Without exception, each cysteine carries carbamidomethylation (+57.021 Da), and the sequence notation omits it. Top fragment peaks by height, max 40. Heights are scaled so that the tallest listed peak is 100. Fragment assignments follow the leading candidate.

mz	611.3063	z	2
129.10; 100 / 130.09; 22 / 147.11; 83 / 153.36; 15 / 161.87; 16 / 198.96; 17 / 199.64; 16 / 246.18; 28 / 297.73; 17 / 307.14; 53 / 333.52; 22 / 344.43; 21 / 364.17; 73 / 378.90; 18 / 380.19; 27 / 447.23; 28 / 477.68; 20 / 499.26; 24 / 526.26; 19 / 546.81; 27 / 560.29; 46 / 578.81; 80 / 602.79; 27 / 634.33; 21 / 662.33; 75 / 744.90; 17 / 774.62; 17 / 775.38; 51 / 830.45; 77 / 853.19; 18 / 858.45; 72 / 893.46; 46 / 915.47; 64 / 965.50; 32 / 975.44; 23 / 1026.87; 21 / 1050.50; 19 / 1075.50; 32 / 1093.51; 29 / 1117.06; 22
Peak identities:
129.10: y1-H2O
130.09: y1-NH3
147.11: y1
307.14: y2
364.17: y3
602.79: p-NH3++
830.45: a7
858.45: b7
915.47: b8
1075.50: b9
Assignment: (+26.02)-IERNAFTGCK (35%); alternatively anything else (65%)

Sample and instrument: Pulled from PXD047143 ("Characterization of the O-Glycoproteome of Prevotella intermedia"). The sample under study is from Prevotella intermedia ATCC 25611 = DSM 20706. Conditions of this sample: strain: ATCC 25611. The proteins were cleaved with trypsin. Mass spectrometer used: Orbitrap Fusion Lumos.